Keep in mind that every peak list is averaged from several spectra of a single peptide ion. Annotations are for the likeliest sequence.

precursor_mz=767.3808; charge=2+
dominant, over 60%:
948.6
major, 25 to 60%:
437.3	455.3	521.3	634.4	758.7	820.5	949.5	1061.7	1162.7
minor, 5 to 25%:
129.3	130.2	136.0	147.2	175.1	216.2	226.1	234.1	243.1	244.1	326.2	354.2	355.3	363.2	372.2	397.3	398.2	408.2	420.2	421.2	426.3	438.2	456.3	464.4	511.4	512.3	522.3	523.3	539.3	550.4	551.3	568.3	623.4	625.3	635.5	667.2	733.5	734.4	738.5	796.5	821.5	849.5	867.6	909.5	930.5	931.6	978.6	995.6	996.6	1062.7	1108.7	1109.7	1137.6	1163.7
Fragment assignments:
- 147.2: y(1)+ +K
- 234.1: y(2)+ +S
- 397.3: y(3)+ +Y
- 512.3: y(4)+ +D
- 625.3: y(5)+ +L
- 738.5: y(6)+ +L
- 867.6: y(7)+ +E
- 995.6: y(8)+ +Q
- 1108.7: y(9)+ +L
- 623.4: y(10)++ +H
- 426.3: b(4)+
- 539.3: b(5)+ +L
- 796.5: b(7)+ +QE
- 909.5: b(8)+ +L
- 455.3: b(8)++
- 1137.6: b(10)+ +LD
- 216.2: y(2)-H2O+
- 849.5: y(7)-H2O+
- 978.6: y(8)-NH3+
- 408.2: b(4)-H2O+
- 521.3: b(5)-H2O+
- 511.4: a(5)+
- 667.2: y(11)++ or b(6)+
- 996.6: y(8)+ isotope
Potential peptides:
- NSSHLQELLDYSK - high
Mods: none; Calculated mass: 1532.7471 Da; Bonds covered: 10 of 12; Stretches of unproven order: N1-S3

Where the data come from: Biological source: Zea mays. Fragmentation was done with HCD. Fragment masses are of low resolution, good to about 0.5 m/z.